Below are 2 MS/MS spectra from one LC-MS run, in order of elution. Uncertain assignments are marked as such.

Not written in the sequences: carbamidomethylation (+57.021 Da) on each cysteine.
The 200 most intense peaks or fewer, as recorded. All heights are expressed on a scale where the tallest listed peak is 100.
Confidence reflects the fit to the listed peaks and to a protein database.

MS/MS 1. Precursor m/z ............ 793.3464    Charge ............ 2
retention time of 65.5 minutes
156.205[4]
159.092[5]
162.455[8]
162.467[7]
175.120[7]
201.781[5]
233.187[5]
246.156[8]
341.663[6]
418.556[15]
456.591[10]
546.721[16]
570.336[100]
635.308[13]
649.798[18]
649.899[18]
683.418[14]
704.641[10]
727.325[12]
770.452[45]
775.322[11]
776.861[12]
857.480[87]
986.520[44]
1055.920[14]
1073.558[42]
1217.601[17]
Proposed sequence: S[Phospho]NSGSSESSLPNLAR
Confidence: 65%
Could also be: SNS[Phospho]GSSESSLPNLAR (confidence 30%)
Positional isomers that this scan does not fully resolve.
What each peak is for the first candidate:
m/z 175.120: y1
m/z 246.156: y2
m/z 570.336: y5
m/z 683.418: y6
m/z 770.452: y7
m/z 857.480: y8
m/z 986.520: y9
m/z 1073.558: y10
m/z 1217.601: y12

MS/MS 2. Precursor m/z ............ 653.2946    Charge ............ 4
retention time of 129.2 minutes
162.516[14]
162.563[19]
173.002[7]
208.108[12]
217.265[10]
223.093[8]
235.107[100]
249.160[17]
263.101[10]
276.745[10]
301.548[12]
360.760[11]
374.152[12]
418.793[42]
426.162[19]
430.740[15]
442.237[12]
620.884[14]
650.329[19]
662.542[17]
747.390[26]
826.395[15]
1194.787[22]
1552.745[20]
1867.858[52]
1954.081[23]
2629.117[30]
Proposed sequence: DFYLASS[Phospho]PPDSFLDDLPAHHSAK
Confidence: 60%
Could also be: DFYLAS[Phospho]SPPDSFLDDLPAHHSAK (confidence 15%); DFYLASSPPDS[Phospho]FLDDLPAHHSAK (confidence 15%)
Positional isomers that this scan does not fully resolve.
What each peak is for the first candidate:
m/z 235.107: a2
m/z 263.101: b2
m/z 426.162: b3
m/z 430.740: y8²⁺
m/z 442.237: y4
m/z 650.329: y6
m/z 747.390: y7
m/z 1552.745: y14

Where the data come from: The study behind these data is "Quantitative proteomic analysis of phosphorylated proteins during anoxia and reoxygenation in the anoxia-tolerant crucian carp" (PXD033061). organism=Carassius carassius. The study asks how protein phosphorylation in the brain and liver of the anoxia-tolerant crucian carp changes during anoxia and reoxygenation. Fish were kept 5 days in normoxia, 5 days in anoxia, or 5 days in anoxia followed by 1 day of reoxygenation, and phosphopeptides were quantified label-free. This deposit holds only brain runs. Recorded for this sample: material: brain; extract: phosphopeptides (TiO2 enrichment). The enzyme used for digestion was trypsin. Spectrometer: Q Exactive.